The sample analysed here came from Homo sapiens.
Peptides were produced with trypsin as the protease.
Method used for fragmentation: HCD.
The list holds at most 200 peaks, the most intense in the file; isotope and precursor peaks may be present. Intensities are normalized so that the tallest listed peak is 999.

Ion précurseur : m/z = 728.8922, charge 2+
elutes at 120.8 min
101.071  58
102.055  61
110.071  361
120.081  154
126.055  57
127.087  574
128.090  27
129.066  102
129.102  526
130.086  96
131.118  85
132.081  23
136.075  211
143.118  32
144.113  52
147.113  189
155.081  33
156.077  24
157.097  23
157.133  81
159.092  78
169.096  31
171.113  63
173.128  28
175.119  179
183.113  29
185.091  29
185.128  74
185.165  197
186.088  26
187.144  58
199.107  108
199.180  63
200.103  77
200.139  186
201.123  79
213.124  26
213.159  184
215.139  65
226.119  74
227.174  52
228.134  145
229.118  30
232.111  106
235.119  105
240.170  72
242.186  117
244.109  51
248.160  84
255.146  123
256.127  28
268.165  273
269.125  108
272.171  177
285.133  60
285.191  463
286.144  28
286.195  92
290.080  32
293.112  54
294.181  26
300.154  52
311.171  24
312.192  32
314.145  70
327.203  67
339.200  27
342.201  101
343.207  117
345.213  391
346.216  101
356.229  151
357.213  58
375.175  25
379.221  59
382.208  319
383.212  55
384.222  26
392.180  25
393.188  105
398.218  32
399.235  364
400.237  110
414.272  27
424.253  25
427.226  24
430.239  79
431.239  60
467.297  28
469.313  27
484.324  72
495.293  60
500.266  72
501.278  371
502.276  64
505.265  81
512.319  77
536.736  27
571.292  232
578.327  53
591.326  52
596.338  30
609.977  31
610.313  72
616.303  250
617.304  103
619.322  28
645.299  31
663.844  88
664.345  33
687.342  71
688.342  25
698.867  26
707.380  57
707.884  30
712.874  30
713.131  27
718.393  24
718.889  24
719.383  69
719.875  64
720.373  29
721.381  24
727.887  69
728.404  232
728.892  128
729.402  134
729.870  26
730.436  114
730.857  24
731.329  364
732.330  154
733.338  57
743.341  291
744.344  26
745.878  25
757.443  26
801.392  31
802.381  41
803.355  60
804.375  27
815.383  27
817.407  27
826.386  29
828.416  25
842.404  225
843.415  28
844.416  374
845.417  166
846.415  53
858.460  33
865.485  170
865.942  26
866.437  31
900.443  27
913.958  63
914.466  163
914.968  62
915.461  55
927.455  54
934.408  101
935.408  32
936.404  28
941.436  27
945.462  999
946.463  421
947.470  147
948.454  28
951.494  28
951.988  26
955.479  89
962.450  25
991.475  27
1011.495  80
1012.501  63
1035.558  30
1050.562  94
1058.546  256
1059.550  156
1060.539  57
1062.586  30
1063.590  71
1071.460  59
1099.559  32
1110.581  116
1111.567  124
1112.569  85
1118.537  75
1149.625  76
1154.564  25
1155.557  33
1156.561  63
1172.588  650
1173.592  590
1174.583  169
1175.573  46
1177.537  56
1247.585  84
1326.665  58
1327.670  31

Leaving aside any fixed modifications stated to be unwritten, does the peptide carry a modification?
Yes (carbamylation on the N-terminus).

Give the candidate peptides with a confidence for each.
(carb)-LKNITLDDASAPR (almost certain)

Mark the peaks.
129.102 = a1+, 157.097 = b1+, 169.096 = int. AP, 175.119 = y1+, 187.144 = int. IT-CO, 200.139 = int. NI-CO, 201.123 = int. LD-CO, 215.139 = int. IT, 228.134 = int. NI, 229.118 = int. LD, 255.146 = y2-NH3+, 256.127 = int. SAP, 268.165 = b2-NH3+, 272.171 = y2+, 285.191 = b2+, 286.195 = b2+ isotope, 343.207 = y3+, 356.229 = int. KNI, 382.208 = b3-NH3+, 383.212 = b3-NH3+ isotope, 399.235 = b3+, 400.237 = b3+ isotope, 430.239 = y4+, 484.324 = a4+, 495.293 = b4-NH3+, 501.278 = y5+, 505.265 = b9-H2O++, 512.319 = b4+, 596.338 = b5-NH3+, 616.303 = y6+, 617.304 = y6+ isotope, 728.892 = prec++, 731.329 = y7+, 732.330 = y7+ isotope, 733.338 = y7+ 2nd isotope, 844.416 = y8+, 845.417 = y8+ isotope, 846.415 = y8+ 2nd isotope, 927.455 = y9-H2O+, 945.462 = y9+, 946.463 = y9+ isotope, 947.470 = y9+ 2nd isotope, 1058.546 = y10+, 1059.550 = y10+ isotope, 1155.557 = y11-NH3+, 1172.588 = y11+, 1173.592 = y11+ isotope

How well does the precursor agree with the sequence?
Using the theoretical m/z of 728.8914, one obtains an error of +1.2 ppm.

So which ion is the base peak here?
m/z 945.462 = y9+; the last 9 residues (TLDDASAPR), charge 1+.

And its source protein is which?
Cold shock domain-containing protein E1 (CSDE1, O75534), residues 757 to 769.